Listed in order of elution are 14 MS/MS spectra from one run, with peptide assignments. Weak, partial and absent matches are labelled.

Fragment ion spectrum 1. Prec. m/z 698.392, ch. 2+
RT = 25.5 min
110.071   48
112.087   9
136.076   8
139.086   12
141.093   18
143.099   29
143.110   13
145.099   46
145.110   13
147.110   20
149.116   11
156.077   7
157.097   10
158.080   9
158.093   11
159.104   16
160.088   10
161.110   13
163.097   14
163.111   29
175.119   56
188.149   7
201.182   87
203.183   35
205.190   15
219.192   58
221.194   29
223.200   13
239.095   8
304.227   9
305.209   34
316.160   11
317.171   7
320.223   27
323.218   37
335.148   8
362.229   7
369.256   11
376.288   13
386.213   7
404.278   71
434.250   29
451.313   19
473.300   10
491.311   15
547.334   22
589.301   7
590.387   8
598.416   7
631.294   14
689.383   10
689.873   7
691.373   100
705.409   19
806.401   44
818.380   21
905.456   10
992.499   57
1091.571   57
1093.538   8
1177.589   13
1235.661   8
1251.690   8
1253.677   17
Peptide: [iTRAQ8plex]-VSVN[Deamidated]SATVGTR, 0.99
Annotated peaks: 691.373: y7, 404.278: b1, 992.499: y10, 175.119: y1, 806.401: y8, 705.409: b4, 491.311: b2, 376.288: a1, 158.093: y1-NH3, 316.160: y3-NH3, 689.383: precursor-H2O^2, 473.300: b2-H2O, 112.087: immonium R-NH3, 590.387: b3, 689.873: precursor-NH3^2

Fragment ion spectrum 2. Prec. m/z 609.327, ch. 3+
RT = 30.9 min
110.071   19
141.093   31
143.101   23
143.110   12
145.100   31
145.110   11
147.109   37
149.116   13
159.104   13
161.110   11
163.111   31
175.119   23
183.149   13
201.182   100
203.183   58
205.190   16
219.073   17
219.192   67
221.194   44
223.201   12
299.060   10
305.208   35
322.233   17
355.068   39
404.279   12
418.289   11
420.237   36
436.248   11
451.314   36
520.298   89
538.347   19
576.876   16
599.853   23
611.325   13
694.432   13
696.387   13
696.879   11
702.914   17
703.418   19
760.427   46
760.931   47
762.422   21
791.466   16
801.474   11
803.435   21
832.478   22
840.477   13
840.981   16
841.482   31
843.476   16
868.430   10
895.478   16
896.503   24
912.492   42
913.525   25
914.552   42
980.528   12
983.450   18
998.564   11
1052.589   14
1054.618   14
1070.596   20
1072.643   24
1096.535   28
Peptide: [iTRAQ8plex]-TNPILDEQHEGIR, 0.60; else another sequence or form, 0.40
Annotated peaks: 520.298: b2, 1096.535: y9, 175.119: y1, 110.071: immonium H, 983.450: y8, 611.325: y5, 868.430: y7

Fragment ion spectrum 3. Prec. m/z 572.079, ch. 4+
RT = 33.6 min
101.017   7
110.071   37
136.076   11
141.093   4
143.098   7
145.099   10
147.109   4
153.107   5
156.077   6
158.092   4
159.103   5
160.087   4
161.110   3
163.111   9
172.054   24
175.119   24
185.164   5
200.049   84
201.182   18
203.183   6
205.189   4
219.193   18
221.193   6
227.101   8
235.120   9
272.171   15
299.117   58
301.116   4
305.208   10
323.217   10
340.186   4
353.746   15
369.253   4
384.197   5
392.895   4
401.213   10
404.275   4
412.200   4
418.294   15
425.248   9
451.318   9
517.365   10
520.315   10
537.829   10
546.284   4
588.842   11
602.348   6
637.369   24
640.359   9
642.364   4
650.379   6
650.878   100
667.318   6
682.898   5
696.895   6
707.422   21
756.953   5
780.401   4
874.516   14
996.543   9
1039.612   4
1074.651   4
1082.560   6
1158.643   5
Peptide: [iTRAQ8plex]-IVLEDHPHFADVK[iTRAQ8plex]R isolated at M+1, 0.99
Annotated peaks: 110.071: immonium H, 175.119: y1, 637.369: y8^2, 418.294: b1, 353.746: y3^2, 874.516: b5, 588.842: y7^2, 520.315: y6^2, 517.365: b2, 425.248: y8^3, 667.318: int(PHFADV), 1039.612: y6, 392.895: y7^3, 158.092: y1-NH3

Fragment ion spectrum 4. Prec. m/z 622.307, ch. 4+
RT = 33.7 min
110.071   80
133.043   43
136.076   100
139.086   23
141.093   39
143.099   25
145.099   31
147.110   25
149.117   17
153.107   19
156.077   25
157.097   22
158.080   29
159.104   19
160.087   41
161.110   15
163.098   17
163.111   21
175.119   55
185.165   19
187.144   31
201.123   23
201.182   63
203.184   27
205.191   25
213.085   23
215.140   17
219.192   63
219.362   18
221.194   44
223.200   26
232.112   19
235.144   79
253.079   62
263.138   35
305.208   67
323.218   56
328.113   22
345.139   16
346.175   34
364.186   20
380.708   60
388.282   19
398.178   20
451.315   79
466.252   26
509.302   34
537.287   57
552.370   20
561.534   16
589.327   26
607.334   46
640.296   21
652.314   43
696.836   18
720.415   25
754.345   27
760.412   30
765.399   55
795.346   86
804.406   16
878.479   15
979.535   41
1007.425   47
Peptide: [iTRAQ8plex]-SGGTLC[Carbamidomethyl]VDIDEC[Carbamidomethyl]ADHTK[iTRAQ8plex], 0.90
Termini: one end was not made by the enzyme
Annotated peaks: 110.071: immonium H, 451.315: y1, 607.334: b4, 133.043: immonium C(cam), 754.345: y10^2, 589.327: b4-H2O, 720.415: b5, 640.296: y8^2, 552.370: y2, 696.836: y9^2

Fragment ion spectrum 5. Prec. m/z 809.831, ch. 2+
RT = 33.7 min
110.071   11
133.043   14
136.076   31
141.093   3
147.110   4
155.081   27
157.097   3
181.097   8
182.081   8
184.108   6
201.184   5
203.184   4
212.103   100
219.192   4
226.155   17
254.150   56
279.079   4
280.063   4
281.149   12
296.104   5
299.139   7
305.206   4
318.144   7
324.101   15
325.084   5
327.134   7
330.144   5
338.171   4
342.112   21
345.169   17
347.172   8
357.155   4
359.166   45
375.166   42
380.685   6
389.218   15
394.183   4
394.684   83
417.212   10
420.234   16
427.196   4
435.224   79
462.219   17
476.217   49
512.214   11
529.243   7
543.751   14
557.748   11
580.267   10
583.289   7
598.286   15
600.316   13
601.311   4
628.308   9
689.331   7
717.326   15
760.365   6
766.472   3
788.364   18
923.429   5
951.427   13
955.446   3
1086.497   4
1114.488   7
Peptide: [iTRAQ8plex]-DC[Carbamidomethyl]HAYYYC[Carbamidomethyl]Y, 0.99
Termini: one end was not made by the enzyme
Annotated peaks: 394.684: b4^2, 476.217: b5^2, 136.076: immonium Y, 342.112: y2, 788.364: b4, 420.234: b1, 324.101: y2-H2O, 717.326: b3, 133.043: immonium C(cam), 951.427: b5, 557.748: b6^2, 110.071: immonium H, 580.267: b2, 182.081: y1, 1114.488: b6, 689.331: a3, 760.365: a4, 923.429: a5, 1086.497: a6

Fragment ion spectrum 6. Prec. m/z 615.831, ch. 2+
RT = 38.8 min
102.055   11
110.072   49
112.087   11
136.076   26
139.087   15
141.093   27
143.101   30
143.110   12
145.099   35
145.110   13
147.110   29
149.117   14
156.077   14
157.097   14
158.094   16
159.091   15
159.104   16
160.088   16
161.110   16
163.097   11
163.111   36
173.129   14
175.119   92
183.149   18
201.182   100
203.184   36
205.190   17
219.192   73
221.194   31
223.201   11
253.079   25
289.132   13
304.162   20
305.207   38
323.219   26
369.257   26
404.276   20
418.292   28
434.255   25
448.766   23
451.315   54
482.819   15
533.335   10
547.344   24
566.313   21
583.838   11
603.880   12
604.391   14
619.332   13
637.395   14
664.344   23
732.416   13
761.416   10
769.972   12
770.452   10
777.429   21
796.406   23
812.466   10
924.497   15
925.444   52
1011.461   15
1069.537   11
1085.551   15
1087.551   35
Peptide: [iTRAQ8plex]-ETELFMR isolated at M+1, 0.95
Annotated peaks: 175.119: y1, 434.255: b1, 664.344: b3, 796.406: y6, 777.429: b4, 566.313: y4, 158.094: y1-NH3, 924.497: b5, 289.132: y2-NH3, 112.087: immonium R-NH3, 102.055: immonium E

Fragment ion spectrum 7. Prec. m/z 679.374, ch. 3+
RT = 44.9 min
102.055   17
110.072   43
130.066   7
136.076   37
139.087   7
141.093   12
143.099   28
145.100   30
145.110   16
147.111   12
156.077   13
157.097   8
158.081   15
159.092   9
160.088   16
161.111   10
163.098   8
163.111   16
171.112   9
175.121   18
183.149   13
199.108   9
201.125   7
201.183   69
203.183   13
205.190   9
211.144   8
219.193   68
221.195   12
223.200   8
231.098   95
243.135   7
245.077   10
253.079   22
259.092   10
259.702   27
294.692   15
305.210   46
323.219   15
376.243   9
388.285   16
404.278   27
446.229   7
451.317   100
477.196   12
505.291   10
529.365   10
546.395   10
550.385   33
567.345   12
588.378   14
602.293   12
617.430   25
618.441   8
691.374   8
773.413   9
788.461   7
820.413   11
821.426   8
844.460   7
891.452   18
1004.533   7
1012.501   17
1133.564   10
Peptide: [iTRAQ8plex]-AEWEALEIAEHK[iTRAQ8plex] isolated at M+2, 0.99
Annotated peaks: 451.317: y1, 305.210: tag ion, 110.072: immonium H, 891.452: b5, 102.055: immonium E, 294.692: y2^2, 588.378: y2, 820.413: b4, 1133.564: b7, 505.291: b2, 159.092: immonium W, 376.243: b1, 821.426: y11-NH3^2, 691.374: b3, 788.461: y4, 1004.533: b6

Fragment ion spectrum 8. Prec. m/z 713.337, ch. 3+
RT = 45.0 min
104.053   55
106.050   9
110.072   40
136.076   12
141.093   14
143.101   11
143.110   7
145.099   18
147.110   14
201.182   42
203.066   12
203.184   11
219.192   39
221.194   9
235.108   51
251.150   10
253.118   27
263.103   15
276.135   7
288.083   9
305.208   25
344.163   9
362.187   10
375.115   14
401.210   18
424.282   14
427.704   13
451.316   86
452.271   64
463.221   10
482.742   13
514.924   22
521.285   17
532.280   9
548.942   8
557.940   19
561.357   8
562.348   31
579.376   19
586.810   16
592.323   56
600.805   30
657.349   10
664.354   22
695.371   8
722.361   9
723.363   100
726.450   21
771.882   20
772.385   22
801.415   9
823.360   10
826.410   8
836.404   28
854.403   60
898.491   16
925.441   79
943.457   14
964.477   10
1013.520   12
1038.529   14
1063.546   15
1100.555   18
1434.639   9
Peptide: [iTRAQ8plex]-FPDHYVHLGGDEVDFS, 0.99
Termini: one end was not made by the enzyme
Annotated peaks: 235.108: y2-H2O, 110.072: immonium H, 600.805: b7^2, 836.404: b12^2, 253.118: y2, 664.354: b3, 772.385: b11^2+i, 771.882: b11^2, 401.210: b4^2, 1063.546: b6, 943.457: b14^2, 424.282: a1, 482.742: b5^2, 136.076: immonium Y, 964.477: b5, 657.349: b8^2, 532.280: b6^2, 801.415: b4, 106.050: y1

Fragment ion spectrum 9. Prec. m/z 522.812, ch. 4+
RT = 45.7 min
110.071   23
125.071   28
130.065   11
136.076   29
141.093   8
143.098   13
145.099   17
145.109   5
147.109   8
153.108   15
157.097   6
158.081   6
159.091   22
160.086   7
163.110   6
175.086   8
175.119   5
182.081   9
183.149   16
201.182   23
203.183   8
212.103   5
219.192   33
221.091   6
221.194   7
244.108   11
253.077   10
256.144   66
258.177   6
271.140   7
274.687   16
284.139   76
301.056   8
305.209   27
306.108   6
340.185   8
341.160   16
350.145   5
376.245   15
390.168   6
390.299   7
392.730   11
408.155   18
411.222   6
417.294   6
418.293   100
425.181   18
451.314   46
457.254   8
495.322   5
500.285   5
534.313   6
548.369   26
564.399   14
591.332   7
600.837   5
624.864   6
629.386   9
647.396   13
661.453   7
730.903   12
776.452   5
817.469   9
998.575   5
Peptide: [iTRAQ8plex]-IPLPDHISIVEPK[iTRAQ8plex] with a sodium ion in place of a proton (+21.982 Da); the site is not settled, 0.90
Annotated peaks: 418.293: b1, 451.314: y1, 305.209: tag ion, 548.369: y2, 110.071: immonium H, 274.687: y2^2, 730.903: y10^2, 390.299: a1, 624.864: y8^2, 998.575: y6, 350.145: int(PDH)

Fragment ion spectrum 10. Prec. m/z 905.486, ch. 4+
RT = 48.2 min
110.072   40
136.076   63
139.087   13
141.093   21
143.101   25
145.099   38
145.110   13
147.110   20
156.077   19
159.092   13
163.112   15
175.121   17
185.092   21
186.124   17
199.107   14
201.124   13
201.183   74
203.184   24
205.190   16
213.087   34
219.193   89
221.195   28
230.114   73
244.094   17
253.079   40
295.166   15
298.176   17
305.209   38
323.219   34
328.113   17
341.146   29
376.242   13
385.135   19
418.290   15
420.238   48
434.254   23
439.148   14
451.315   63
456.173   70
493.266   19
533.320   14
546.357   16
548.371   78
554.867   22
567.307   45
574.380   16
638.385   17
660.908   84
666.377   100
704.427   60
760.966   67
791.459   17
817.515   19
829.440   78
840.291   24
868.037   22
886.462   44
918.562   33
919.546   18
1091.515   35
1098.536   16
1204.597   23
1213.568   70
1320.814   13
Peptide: [iTRAQ8plex]-DFVYGPDDPDQDITTILSPDQK[iTRAQ8plex]PK[iTRAQ8plex] isolated at M+2, 0.98
Annotated peaks: 666.377: b3, 660.908: y6^2, 829.440: b4, 548.371: y2, 1213.568: b8, 456.173: int(DPDQ), 760.966: y8^2, 451.315: y1, 136.076: immonium Y, 704.427: y7^2, 420.238: b1, 567.307: b2, 886.462: b5, 213.087: int(PD), 918.562: y11^2, 341.146: int(PDQ), 554.867: y4^2, 868.037: y10^2, 185.092: int(SP), 385.135: int(GPDD), 817.515: y9^2, 298.176: int(LSP), 638.385: a3, 244.094: int(DQ), 328.113: int(PDD), 546.357: y4-NH3^2, 1098.536: b7, 1320.814: y6, 201.124: int(LS)

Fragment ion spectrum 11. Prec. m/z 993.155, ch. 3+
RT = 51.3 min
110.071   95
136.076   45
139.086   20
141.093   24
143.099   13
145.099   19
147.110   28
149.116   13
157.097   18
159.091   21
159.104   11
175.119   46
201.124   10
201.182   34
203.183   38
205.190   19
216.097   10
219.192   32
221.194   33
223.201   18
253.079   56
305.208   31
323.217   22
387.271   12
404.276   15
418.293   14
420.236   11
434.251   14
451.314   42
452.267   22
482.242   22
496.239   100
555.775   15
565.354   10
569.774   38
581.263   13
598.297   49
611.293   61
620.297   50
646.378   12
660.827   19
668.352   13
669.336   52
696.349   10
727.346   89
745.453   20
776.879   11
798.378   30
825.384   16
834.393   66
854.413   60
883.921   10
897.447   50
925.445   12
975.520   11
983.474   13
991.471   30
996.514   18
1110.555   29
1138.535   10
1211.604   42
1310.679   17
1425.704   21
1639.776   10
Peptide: [iTRAQ8plex]-FSEGEHFTVDVDVTNVVEAPYYR, 0.99
Termini: one end was not made by the enzyme
Annotated peaks: 496.239: b6^2, 110.071: immonium H, 727.346: b10^2, 834.393: b12^2, 611.293: b8-H2O^2, 854.413: b5, 669.336: y5, 620.297: b8^2, 897.447: y7, 598.297: y4, 175.119: y1, 136.076: immonium Y, 1211.604: y10, 569.774: b7^2, 991.471: b6, 798.378: y6, 1110.555: y9, 1425.704: y12, 660.827: b9-H2O^2, 996.514: y8, 1310.679: y11, 825.384: b12-H2O^2, 555.775: y9^2, 668.352: b3, 581.263: y4-NH3, 925.445: b14-H2O^2, 776.879: b11^2, 1639.776: y14, 216.097: int(TN), 201.124: int(TV), 883.921: b13^2, 1138.535: b7

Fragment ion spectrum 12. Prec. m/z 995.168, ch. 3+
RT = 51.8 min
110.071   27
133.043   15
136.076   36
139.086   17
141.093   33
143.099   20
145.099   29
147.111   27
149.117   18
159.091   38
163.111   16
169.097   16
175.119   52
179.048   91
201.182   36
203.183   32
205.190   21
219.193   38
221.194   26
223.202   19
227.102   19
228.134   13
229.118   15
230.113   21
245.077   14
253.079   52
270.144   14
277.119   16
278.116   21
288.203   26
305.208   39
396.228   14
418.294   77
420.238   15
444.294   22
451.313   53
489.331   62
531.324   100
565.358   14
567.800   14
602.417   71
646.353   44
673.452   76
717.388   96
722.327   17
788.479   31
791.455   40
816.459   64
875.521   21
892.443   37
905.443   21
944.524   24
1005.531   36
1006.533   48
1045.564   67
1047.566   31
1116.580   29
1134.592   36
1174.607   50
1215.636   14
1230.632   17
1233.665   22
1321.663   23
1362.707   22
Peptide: [iTRAQ8plex]-LALAN[Deamidated]SGDSVEDANFETQVADSGVLR, 0.99
Annotated peaks: 531.324: y5, 717.388: y7, 418.294: b1, 673.452: b4, 602.417: b3, 1045.564: y10, 816.459: y8, 489.331: b2, 175.119: y1, 1174.607: y11, 646.353: y6, 1134.592: b9, 788.479: b5, 1047.566: b8, 1116.580: b9-H2O, 288.203: y2, 944.524: y9, 1321.663: y12, 444.294: y4, 1233.665: b10, 1362.707: b11, 875.521: b6, 230.113: int(TQ), 277.119: int(FE), 229.118: int(VE), 245.077: int(ED), 1215.636: b10-H2O, 228.134: int(QV)

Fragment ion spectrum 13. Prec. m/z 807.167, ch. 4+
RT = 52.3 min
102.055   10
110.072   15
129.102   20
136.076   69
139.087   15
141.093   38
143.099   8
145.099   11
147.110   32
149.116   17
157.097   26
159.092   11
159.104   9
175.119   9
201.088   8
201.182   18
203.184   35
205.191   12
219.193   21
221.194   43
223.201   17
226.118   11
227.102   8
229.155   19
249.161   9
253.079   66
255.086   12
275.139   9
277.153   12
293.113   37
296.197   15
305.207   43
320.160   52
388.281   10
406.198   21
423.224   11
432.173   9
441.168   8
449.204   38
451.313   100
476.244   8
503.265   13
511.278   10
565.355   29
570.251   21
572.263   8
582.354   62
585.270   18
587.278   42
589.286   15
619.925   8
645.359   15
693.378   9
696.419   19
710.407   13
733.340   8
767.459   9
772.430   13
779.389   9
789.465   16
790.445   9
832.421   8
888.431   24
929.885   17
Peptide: [iTRAQ8plex]-LDHFTPEC[Carbamidomethyl]LGTAELAEEIQAGTSK[iTRAQ8plex], 0.60; else another sequence or form, 0.40
Annotated peaks: 451.313: y1, 888.431: b13^2, 696.419: y4, 110.072: immonium H, 102.055: immonium E, 779.389: b11-H2O^2, 767.459: y5

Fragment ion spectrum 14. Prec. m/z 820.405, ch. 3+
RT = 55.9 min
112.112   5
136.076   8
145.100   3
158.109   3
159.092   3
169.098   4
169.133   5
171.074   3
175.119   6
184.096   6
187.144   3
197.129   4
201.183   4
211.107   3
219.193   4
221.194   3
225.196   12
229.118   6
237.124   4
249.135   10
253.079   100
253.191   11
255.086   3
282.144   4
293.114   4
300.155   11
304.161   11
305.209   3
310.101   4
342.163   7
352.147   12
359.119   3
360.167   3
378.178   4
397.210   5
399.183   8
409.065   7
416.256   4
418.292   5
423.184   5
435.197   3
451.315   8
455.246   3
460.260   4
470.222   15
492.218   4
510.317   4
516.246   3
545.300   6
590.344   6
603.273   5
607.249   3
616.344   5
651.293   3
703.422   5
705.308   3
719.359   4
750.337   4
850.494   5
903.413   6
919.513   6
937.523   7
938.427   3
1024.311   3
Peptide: [iTRAQ8plex]-IGDLFSPVAADMSTFSPDER, 0.99
Termini: one end was not made by the enzyme
Annotated peaks: 304.161: y2, 937.523: b6, 919.513: b6-H2O, 175.119: y1, 590.344: b3, 703.422: b4, 850.494: b5, 418.292: b1, 603.273: y5, 750.337: y6, 938.427: y8, 516.246: y4

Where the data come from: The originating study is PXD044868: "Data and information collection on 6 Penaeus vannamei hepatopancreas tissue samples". The sample was taken from Penaeus vannamei. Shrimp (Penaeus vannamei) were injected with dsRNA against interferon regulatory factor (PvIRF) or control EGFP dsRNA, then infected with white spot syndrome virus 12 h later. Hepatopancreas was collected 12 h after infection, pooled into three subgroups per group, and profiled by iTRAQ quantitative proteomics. Recorded for this sample: material: hepatopancreas; treatment: white spot syndrome virus infection; time: 12 h post infection. Digestion of the proteins employed trypsin. The mass spectrometer was Q Exactive HF.